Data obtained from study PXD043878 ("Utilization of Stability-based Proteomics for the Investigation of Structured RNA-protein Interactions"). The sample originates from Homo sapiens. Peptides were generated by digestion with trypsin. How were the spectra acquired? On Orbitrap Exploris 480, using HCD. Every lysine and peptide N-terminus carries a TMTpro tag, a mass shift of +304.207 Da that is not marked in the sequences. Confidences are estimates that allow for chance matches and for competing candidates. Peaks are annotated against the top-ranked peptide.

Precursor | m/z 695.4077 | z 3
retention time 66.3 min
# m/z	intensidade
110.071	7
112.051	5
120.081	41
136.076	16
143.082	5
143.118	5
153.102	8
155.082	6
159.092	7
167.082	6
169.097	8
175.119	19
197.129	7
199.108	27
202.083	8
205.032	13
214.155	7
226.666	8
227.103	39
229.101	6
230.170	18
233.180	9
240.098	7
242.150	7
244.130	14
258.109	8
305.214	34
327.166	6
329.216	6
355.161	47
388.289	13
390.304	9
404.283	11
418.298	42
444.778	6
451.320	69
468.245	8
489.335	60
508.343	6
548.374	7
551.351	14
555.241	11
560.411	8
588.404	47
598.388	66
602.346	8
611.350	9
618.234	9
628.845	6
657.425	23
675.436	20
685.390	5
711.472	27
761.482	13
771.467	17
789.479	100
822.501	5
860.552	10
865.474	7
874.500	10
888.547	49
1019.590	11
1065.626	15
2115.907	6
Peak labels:
m/z 451.320: y1
m/z 598.388: y2
m/z 711.472: y3
m/z 1065.626: y6
m/z 418.298: b1
m/z 489.335: b2
m/z 588.404: b3
m/z 675.436: b4
m/z 789.479: b5
m/z 888.547: b6
m/z 1019.590: b7
m/z 822.501: y4-NH3
m/z 657.425: b4-H2O
m/z 771.467: b5-H2O
m/z 390.304: a1
m/z 560.411: a3
m/z 761.482: a5
m/z 860.552: a6
m/z 199.108: PE-CO internal
m/z 202.083: SN internal
m/z 214.155: QL-CO internal
m/z 227.103: PE internal
m/z 229.101: MP internal
m/z 240.098: EQ-H2O internal
m/z 242.150: QL internal
m/z 258.109: EQ internal
m/z 355.161: PEQ internal
m/z 468.245: PEQL internal
m/z 120.081: immonium F
m/z 305.214: whole tag
Shortlist:
1. LAVSNVMPEQLFK [secure, 99%]
Chemical formula: C83[13C]14H160N18[15N]4O25S; Matched intensity: 73%; Protein: Ubinuclein-2 (UBN2, Q6ZU65); Residues: 545-557; Order not shown by the fragments: P8-Q10